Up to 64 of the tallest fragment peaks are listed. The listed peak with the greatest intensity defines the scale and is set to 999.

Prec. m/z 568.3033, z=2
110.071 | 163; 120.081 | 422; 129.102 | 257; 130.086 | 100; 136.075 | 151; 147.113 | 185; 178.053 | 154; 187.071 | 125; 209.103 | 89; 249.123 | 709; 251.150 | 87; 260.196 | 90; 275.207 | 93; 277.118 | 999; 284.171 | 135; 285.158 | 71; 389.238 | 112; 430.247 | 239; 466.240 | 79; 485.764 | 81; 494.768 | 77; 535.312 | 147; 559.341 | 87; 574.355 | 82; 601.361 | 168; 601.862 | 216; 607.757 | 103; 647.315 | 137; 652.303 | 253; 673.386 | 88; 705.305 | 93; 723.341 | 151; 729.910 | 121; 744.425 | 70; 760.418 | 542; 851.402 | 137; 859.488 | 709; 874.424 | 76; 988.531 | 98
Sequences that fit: {"FEVGEGIEKK": 0.99}
PTMs: none; Mass error: -0.0 ppm; Intensity explained: 61%; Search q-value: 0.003; Measured neutral mass: 1134.592 Da; Order not fixed by the main ion series: G4-E5, G6-E8
Assigned peaks:
277.118: b(2)
859.488: y(8)
249.123: a(2)
760.418: y(7)
120.081: imm F
129.102: y(1)-H2O
430.247: y(8)++
147.113: y(1)
187.071: int(GE)
130.086: y(1)-NH3
988.531: y(9)
275.207: y(2)
574.355: y(5)
485.764: y(9)-H2O++
494.768: y(9)++

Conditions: Metaproteomic analysis of biological traces recovered from historical garments to identify proteins from humans, microbes and other organisms. Thirteen textile samples were analysed. Conditions of this sample: material: biological traces on historical clothing; extract: SDS-PAGE single band, trypsin digest. Proteins were digested with trypsin. The instrument was Orbitrap Astral.